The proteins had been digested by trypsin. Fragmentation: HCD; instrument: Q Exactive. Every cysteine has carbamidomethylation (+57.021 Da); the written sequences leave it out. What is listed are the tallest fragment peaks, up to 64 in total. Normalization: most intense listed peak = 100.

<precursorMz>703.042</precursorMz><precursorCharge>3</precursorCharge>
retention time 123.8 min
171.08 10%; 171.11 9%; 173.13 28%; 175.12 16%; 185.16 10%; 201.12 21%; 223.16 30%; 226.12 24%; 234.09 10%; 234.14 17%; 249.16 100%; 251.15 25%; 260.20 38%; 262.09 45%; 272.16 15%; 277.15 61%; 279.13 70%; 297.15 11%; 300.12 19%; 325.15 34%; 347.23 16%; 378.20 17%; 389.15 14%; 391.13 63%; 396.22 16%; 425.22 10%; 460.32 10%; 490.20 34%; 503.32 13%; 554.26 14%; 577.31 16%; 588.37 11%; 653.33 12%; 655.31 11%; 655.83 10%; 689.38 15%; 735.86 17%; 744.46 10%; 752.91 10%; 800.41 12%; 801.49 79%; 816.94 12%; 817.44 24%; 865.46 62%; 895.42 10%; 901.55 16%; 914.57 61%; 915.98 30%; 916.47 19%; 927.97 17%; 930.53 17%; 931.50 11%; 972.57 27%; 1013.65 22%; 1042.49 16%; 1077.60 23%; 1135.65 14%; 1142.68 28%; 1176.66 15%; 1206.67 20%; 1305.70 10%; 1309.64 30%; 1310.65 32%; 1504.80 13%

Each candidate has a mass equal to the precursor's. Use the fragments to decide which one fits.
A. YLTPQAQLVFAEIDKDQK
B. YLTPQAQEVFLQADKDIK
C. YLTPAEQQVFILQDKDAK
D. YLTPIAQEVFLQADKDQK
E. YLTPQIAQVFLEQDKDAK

B

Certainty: 99%
Peaks accounted for: a2 249.16 | y15 2+ 865.46 | b2 277.15 | y2 260.20 | y16 2+ 915.98 | y7 817.44 | y9 1077.60 | b3 378.20 | y8 930.53 | y15 3+ 577.31 | y6 689.38 | y10 1176.66 | int(PQAQE) 554.26 | y13 1504.80 | y4 503.32 | y7-NH3 800.41 | y14 2+ 816.94 | int(PQA) 297.15 | y11 1305.70 | y13 2+ 752.91
Likely co-fragmented peptide: TCEVLGGVGALISK, 2+, precursor 702.38. Ions: y2 234.14 | b2 262.09 | y3 347.23 | b3 391.13 | y4 460.32 | b4 490.20 | y6 588.37 | y8 744.46 | y9 801.49 | y10 914.57 | y12 1142.68